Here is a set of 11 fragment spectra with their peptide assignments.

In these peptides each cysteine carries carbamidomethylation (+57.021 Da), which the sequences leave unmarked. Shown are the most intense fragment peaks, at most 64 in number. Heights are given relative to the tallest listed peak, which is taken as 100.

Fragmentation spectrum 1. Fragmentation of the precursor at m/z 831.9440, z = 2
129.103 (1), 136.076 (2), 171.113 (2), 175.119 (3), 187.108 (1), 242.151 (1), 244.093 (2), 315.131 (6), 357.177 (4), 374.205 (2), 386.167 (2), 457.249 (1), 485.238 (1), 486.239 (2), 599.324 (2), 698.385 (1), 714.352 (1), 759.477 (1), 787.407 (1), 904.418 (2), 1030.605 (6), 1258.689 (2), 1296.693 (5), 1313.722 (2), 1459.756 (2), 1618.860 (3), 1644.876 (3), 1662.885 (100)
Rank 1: SVYPADRDTIVGTLR
ID confidence: 0.90
Precursor mass error: -0.1 ppm; Share of listed intensity explained: 77%; Cleavages seen: 5 of 14
Explained peaks:
mz,ion
136.076,imm. Y
175.119,y1
187.108,b2
759.477,y7
904.418,b8
1030.605,y9
1296.693,y12-NH3
1313.722,y12
1459.756,y13-NH3
1662.885,p

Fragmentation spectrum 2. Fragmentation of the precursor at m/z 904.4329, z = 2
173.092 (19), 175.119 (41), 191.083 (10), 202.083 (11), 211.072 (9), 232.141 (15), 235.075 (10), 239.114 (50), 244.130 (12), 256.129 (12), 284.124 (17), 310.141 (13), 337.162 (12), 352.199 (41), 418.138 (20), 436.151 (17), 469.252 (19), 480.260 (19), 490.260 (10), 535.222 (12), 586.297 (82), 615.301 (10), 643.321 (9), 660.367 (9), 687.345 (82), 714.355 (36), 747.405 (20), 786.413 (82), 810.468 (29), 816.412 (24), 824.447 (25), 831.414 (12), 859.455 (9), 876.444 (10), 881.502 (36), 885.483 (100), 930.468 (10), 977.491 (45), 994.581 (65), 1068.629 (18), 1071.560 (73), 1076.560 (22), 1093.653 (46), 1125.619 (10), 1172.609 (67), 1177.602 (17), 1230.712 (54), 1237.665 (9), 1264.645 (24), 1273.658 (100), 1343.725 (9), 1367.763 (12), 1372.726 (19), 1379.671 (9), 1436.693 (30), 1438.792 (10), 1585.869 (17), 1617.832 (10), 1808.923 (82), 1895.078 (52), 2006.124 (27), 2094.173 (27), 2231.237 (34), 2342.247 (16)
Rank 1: NSSM(+15.99)VTTWVVTPAGEGR
ID confidence: 0.99
Precursor mass error: -3.2 ppm; Share of listed intensity explained: 39%; Cleavages seen: 11 of 16
Explained peaks:
mz,ion
175.119,y1
202.083,b2
232.141,y2
418.138,b4-H2O
436.151,b4
535.222,b5
586.297,y6
687.345,y7
786.413,y8
885.483,y9
1071.560,y10
1172.609,y11
1273.658,y12
1372.726,y13

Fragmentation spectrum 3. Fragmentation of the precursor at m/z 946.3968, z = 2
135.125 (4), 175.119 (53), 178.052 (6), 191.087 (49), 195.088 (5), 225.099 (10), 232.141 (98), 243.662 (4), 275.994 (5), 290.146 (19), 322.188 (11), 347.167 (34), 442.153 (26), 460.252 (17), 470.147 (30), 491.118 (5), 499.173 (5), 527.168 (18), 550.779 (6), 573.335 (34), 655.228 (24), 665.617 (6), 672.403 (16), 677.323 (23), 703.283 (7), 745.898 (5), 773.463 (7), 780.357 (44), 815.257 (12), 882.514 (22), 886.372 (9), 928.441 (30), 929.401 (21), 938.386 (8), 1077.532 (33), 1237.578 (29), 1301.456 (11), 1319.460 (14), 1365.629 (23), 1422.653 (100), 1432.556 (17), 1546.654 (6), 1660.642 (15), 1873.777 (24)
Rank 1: GCDHGQCGSCTVLLDGR
ID confidence: 0.99
Precursor mass error: +1.0 ppm; Share of listed intensity explained: 70%; Cleavages seen: 12 of 16
Explained peaks:
mz,ion
175.119,y1
195.088,internal HG
232.141,y2
347.167,y3
442.153,a4
460.252,y4
470.147,b4
499.173,a5
527.168,b5
573.335,y5
655.228,b6
672.403,y6
773.463,y7
780.357,y14²⁺
815.257,b7
1077.532,y10
1237.578,y11
1301.456,b12-H2O
1319.460,b12
1365.629,y12
1422.653,y13
1432.556,b13
1660.642,b15

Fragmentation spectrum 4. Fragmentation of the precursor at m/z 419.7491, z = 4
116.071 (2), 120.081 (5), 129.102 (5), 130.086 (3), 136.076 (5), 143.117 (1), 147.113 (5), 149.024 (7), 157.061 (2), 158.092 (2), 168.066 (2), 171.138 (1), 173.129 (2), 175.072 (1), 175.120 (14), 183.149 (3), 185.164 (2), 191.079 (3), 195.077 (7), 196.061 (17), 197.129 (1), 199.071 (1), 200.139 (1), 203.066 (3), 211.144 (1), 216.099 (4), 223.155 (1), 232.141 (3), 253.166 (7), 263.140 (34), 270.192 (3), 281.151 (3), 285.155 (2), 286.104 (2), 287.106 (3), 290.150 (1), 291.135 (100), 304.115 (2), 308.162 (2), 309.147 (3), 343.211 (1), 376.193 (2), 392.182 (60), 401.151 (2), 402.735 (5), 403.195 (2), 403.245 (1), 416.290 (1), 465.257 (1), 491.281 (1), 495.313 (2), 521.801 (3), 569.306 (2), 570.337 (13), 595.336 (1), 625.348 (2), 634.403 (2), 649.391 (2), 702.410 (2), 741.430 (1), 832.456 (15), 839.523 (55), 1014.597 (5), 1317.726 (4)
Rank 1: SRPTRPHPLFAGLVK
ID confidence: 0.90
Precursor mass error: -0.5 ppm; Share of listed intensity explained: 10%; Cleavages seen: 7 of 14
Explained peaks:
mz,ion
120.081,imm. F
129.102,y1-H2O
130.086,y1-NH3
147.113,y1
416.290,y4
465.257,b8²⁺
521.801,b9²⁺
595.336,b10²⁺
634.403,y6
832.456,b7
1317.726,b12

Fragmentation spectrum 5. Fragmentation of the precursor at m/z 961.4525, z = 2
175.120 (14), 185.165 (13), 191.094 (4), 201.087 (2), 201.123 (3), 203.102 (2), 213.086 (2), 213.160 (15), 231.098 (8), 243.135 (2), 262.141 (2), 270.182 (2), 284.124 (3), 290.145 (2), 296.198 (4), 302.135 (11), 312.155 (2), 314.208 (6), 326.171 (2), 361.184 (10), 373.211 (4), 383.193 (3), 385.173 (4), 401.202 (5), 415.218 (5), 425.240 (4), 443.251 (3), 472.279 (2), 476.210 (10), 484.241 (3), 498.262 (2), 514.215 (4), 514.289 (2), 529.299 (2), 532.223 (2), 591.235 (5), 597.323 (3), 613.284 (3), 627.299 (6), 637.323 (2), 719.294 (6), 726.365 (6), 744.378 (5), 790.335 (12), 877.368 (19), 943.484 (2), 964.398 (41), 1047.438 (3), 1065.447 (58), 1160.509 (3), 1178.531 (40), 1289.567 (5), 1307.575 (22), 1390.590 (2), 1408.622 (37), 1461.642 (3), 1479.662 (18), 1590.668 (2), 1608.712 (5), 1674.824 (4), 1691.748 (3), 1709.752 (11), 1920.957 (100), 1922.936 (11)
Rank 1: IVTEATELTSSAQDDADR
ID confidence: 0.99
Precursor mass error: -0.4 ppm; Share of listed intensity explained: 71%; Cleavages seen: 16 of 17
Explained peaks:
mz,ion
175.120,y1
185.165,a2
201.087,internal EA
201.123,internal VT
203.102,internal TE-CO
213.086,internal TE-H2O
213.160,b2
231.098,internal TE
243.135,internal EL
284.124,internal TEA-H2O
290.145,y2
296.198,b3-H2O
302.135,internal TEA
314.208,b3
361.184,y3
401.202,internal VTEA
415.218,internal ATEL
425.240,b4-H2O
443.251,b4
476.210,y4
514.289,b5
591.235,y5
597.323,b6-H2O
719.294,y6
726.365,b7-H2O
744.378,b7
790.335,y7
877.368,y8
964.398,y9
1047.438,y10-H2O
1065.447,y10
1178.531,y11
1289.567,y12-H2O
1307.575,y12
1408.622,y13
1461.642,y14-H2O
1479.662,y14
1608.712,y15
1691.748,y16-H2O
1709.752,y16

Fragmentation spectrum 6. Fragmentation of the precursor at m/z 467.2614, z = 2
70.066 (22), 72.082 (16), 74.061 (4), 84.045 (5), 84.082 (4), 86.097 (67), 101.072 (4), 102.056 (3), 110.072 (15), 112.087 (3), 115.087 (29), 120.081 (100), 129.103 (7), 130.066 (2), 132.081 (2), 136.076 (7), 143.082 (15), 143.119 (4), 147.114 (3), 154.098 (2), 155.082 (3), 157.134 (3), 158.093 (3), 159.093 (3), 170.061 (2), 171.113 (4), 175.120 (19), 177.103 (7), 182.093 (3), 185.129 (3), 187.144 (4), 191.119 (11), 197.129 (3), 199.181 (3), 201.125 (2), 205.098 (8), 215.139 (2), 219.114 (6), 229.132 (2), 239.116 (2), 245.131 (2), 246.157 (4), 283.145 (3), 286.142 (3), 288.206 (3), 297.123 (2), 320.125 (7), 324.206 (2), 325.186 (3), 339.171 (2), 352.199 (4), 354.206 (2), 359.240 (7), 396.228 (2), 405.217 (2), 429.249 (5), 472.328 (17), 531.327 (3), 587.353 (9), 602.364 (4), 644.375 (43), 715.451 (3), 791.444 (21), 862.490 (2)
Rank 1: AAFGDLLAR
ID confidence: 0.99
Precursor mass error: +0.3 ppm; Share of listed intensity explained: 69%; Cleavages seen: 7 of 8
Explained peaks:
mz,ion
86.097,imm. L/I
112.087,imm. R-NH3
115.087,a2
120.081,imm. F
143.082,b2
157.134,internal LA-CO
158.093,y1-NH3
175.120,y1
177.103,internal FG-CO
185.129,internal LA
191.119,internal AF-CO
205.098,internal FG
219.114,internal AF
229.132,y2-NH3
246.157,y2
286.142,internal GDL
320.125,internal FGD
359.240,y3
396.228,y7²⁺
472.328,y4
587.353,y5
644.375,y6
791.444,y7

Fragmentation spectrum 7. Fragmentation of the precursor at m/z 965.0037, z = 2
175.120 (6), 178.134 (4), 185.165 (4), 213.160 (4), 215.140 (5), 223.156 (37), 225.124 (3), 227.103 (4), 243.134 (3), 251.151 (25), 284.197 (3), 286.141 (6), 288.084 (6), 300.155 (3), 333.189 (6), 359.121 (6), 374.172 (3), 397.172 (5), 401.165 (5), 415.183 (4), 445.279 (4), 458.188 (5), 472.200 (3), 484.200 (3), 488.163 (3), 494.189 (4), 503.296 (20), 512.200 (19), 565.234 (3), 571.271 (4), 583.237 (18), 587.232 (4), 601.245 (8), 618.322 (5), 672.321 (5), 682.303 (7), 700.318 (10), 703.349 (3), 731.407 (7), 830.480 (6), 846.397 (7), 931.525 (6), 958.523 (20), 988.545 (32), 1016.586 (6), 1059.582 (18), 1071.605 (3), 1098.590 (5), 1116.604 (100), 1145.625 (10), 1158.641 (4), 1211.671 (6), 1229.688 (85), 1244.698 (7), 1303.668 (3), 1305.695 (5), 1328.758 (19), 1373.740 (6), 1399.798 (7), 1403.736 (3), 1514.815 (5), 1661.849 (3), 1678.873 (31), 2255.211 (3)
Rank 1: ELGDDAVIGAGTVLDAVSAR
ID confidence: 0.99
Precursor mass error: +4.0 ppm; Share of listed intensity explained: 68%; Cleavages seen: 16 of 19
Explained peaks:
mz,ion
175.120,y1
185.165,internal VI-CO
213.160,internal VI
215.140,a2
225.124,b2-H2O
243.134,b2
284.197,internal AVI
286.141,internal LGD
288.084,internal GDD
300.155,b3
333.189,y3
359.121,internal GDDA
397.172,b4-H2O
401.165,internal LGDD
415.183,b4
503.296,y5
512.200,b5-H2O
583.237,b6-H2O
601.245,b6
618.322,y6
672.321,a7
682.303,b7-H2O
700.318,b7
731.407,y7
830.480,y8
931.525,y9
988.545,y10
1059.582,y11
1098.590,y12-H2O
1116.604,y12
1211.671,y13-H2O
1229.688,y13
1328.758,y14
1399.798,y15
1514.815,y16

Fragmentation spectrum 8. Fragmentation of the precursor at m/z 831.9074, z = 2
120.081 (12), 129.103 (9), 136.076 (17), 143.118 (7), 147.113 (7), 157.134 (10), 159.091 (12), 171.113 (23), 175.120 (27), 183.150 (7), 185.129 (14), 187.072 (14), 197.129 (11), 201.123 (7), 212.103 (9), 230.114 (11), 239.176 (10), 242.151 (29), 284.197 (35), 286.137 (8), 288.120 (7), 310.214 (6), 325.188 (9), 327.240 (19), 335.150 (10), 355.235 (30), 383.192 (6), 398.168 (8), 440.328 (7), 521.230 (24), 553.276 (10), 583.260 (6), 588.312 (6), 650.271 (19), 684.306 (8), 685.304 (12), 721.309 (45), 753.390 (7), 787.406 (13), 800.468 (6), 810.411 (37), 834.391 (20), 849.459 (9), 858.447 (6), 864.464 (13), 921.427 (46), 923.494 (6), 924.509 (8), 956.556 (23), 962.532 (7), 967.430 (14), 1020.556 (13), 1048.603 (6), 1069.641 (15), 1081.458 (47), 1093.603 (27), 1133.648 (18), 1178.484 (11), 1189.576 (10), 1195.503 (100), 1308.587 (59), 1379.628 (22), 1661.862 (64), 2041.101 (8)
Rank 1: IGLALNCSIAEWCR
ID confidence: 0.99
Precursor mass error: -0.9 ppm; Share of listed intensity explained: 55%; Cleavages seen: 12 of 13
Explained peaks:
mz,ion
143.118,a2
157.134,internal LA-CO
159.091,imm. W
171.113,b2
175.120,y1
185.129,internal LA
201.123,internal SI
242.151,internal GLA
284.197,b3
327.240,a4
335.150,y2
355.235,b4
521.230,y3
650.271,y4
721.309,y5
834.391,y6
921.427,y7
1081.458,y8
1178.484,y9-NH3
1195.503,y9
1308.587,y10
1379.628,y11

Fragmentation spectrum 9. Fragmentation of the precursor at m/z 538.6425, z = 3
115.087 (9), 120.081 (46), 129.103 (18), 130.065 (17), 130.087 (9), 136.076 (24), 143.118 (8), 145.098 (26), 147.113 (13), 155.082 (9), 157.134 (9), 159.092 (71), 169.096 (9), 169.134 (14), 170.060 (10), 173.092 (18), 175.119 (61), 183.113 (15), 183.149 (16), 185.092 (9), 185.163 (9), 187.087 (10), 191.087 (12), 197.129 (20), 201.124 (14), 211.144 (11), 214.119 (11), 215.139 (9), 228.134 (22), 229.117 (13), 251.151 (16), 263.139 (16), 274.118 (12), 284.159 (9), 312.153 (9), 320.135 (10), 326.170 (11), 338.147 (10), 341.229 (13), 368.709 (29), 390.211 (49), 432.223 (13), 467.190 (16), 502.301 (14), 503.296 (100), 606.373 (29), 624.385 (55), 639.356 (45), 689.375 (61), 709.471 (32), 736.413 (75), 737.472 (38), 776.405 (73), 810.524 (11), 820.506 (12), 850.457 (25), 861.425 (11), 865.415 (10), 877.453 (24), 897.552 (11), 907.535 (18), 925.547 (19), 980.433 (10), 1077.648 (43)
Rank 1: ALRPVSLTSWLNTR
ID confidence: 0.99
Precursor mass error: +0.5 ppm; Share of listed intensity explained: 54%; Cleavages seen: 8 of 13
Explained peaks:
mz,ion
157.134,a2
159.092,imm. W
169.134,internal PV-CO
175.119,y1
183.113,internal SL-H2O
197.129,internal PV
201.124,internal SL
215.139,internal LT
228.134,internal LN
274.118,internal SW
284.159,internal PVS
341.229,b3
390.211,y3
503.296,y4
606.373,b6-H2O
624.385,b6
689.375,y5
709.471,a7
737.472,b7
776.405,y6
820.506,b8-H2O
877.453,y7
897.552,a9
907.535,b9-H2O
925.547,b9

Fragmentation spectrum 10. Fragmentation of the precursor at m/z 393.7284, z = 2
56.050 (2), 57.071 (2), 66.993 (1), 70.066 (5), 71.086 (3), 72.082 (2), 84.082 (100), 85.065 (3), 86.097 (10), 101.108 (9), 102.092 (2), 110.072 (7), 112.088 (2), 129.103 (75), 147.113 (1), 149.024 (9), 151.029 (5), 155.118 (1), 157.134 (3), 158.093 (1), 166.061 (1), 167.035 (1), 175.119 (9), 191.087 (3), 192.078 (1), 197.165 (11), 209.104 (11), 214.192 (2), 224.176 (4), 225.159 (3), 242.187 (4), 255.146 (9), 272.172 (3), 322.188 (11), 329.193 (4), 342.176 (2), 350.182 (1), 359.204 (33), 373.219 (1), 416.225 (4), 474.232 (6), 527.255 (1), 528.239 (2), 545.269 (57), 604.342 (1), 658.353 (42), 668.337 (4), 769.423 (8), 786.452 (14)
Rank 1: KLADSPR
ID confidence: 0.99
Precursor mass error: +3.4 ppm; Share of listed intensity explained: 64%; Cleavages seen: 6 of 6
Explained peaks:
mz,ion
70.066,imm. P
84.082,imm. K-NH3
86.097,imm. L/I
101.108,a1
112.088,imm. R-NH3
158.093,y1-NH3
175.119,y1
214.192,a2
224.176,b2-H2O
225.159,b2-NH3
242.187,b2
255.146,y2-NH3
272.172,y2
342.176,y3-NH3
359.204,y3
474.232,y4
527.255,y5-H2O
528.239,y5-NH3
545.269,y5
658.353,y6
786.452,p

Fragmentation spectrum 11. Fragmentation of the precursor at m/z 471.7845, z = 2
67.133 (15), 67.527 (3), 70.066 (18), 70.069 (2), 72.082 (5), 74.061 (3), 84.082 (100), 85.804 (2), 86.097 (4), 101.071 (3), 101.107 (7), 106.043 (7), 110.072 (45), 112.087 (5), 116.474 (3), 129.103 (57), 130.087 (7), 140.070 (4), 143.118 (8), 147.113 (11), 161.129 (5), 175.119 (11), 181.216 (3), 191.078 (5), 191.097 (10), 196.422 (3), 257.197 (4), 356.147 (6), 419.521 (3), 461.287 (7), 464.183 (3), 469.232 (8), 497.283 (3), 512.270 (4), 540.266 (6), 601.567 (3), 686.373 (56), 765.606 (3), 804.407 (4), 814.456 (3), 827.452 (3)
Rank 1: KKPEELAK
ID confidence: 0.90
Precursor mass error: -0.1 ppm; Share of listed intensity explained: 62%; Cleavages seen: 3 of 7
Explained peaks:
mz,ion
70.066,imm. P
84.082,imm. K-NH3
86.097,imm. L/I
101.107,a1
129.103,y1-H2O
130.087,y1-NH3
147.113,y1
257.197,b2
356.147,internal PEE
469.232,internal PEEL
540.266,internal PEELA
686.373,y6
814.456,y7

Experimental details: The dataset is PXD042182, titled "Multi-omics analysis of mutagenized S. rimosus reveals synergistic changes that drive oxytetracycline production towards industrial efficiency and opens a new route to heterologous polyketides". Biological source: Streptomyces rimosus subsp. rimosus. Protease used: trypsin. The instrument in this experiment was Q Exactive HF. Where isotope peaks gave a fragment's charge, it was converted to its singly charged m/z.